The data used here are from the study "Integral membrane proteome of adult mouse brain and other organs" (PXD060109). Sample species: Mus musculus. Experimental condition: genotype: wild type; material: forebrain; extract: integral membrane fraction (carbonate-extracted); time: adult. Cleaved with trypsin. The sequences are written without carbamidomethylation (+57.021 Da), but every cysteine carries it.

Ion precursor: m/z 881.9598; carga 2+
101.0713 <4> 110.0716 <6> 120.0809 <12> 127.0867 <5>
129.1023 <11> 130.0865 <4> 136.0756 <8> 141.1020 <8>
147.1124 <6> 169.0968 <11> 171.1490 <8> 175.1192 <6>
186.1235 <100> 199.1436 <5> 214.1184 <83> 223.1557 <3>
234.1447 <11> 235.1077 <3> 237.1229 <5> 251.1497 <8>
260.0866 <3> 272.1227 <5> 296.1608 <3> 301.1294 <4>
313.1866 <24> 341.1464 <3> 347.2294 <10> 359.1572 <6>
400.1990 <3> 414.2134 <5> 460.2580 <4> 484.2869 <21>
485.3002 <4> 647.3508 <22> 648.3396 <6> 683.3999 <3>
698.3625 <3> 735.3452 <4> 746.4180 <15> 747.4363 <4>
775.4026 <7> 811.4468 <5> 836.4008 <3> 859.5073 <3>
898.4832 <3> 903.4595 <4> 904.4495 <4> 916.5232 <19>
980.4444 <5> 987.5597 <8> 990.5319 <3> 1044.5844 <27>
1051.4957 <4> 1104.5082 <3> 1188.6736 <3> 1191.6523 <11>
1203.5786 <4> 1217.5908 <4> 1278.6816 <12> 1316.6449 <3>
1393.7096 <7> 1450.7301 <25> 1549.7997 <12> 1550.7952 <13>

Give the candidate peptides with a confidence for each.
NVVGDSFGAGIVYHLSK (0.99)

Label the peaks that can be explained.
[(110.0716, "H immonium"), (120.0809, "F immonium"), (129.1023, "y1-H2O"), (130.0865, "y1-NH3"), (136.0756, "Y immonium"), (147.1124, "y1"), (171.1490, "int VV-CO"), (186.1235, "a2"), (199.1436, "int VV"), (214.1184, "b2"), (223.1557, "int HL-CO"), (234.1447, "y2"), (235.1077, "int SF"), (251.1497, "int HL"), (260.0866, "int GDS"), (272.1227, "int VGD"), (296.1608, "b3-NH3"), (301.1294, "int YH"), (313.1866, "b3"), (347.2294, "y3"), (359.1572, "int VGDS"), (400.1990, "int VYH"), (414.2134, "int YHL"), (484.2869, "y4"), (647.3508, "y5"), (746.4180, "y6"), (775.4026, "y15^2+"), (859.5073, "y7"), (916.5232, "y8"), (987.5597, "y9"), (1044.5844, "y10"), (1191.6523, "y11"), (1278.6816, "y12"), (1393.7096, "y13"), (1450.7301, "y14"), (1549.7997, "y15"), (1550.7952, "y15 isotope")]

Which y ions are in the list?
y1, y2, y3, y4, y5, y6, y7, y8, y9, y10, y11, y12, y13, y14 and y15.

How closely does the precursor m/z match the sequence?
theoretical_mz=881.9598; error=0.0 ppm.

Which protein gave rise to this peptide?
Excitatory amino acid transporter 2 (Slc1a2, P43006), residues 481 to 497 (not unique: other genes encoding it, 2).

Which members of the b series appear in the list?
b2 and b3.